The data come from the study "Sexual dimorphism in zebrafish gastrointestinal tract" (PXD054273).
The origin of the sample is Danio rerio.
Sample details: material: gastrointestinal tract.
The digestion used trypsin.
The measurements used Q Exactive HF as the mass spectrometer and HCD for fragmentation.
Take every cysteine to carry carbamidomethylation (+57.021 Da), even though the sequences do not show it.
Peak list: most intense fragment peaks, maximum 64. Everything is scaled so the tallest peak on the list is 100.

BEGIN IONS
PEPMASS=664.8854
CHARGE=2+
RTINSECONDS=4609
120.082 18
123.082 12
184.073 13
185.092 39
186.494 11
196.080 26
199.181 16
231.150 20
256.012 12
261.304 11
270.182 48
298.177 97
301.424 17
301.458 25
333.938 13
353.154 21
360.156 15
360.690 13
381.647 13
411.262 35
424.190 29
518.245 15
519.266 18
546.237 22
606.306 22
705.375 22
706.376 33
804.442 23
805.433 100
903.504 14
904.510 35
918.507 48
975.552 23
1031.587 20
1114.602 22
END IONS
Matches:
  (+42.01)-AALILPFDWLK (prob. 90%)
PTMs: acetylation on the N-terminus | Calculated monoisotopic mass: 1327.7540 Da | Error: +1.7 ppm | Explained intensity: 48% | Bonds covered: 4 of 10 | Protein: THO complex subunit 2 (thoc2, F1QXF4)
What each peak is: 805.433 y6, 918.507 y7, 1031.587 y8, 185.092 b2, 298.177 b3, 411.262 b4, 270.182 a3, 360.156 int. PFD, 546.237 int. PFDW, 120.082 immonium F